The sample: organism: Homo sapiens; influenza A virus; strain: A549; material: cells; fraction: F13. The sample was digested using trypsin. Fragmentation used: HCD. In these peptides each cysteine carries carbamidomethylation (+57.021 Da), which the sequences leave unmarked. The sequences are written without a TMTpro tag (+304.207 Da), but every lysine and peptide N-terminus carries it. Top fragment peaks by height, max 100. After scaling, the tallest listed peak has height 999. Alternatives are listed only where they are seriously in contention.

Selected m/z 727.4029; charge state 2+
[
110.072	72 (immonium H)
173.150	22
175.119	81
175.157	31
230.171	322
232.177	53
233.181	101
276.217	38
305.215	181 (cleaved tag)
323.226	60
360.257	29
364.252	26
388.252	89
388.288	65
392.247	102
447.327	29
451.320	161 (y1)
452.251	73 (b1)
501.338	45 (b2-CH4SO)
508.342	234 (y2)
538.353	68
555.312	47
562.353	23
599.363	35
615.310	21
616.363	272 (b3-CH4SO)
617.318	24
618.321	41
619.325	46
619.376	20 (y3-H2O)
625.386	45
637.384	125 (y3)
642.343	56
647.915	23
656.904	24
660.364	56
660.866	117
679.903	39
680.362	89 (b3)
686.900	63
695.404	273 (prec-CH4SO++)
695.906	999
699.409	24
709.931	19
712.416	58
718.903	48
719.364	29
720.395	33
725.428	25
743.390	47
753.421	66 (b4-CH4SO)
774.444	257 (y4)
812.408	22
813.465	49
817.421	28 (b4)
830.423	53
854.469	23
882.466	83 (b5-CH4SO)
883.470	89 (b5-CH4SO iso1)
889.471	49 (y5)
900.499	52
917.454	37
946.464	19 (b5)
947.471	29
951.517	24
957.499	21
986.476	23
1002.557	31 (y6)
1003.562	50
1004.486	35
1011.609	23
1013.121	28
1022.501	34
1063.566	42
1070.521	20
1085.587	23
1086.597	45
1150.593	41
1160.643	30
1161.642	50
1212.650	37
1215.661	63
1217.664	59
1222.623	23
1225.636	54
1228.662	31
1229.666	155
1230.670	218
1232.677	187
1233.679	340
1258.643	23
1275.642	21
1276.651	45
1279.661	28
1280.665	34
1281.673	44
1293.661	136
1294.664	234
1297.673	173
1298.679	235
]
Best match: M(+15.99)LDHEGK (90%)
Modifications: oxidation on M1; Chemical formula: C50[13C]14H106N12[15N]4O19S; Bond coverage: 6 of 6; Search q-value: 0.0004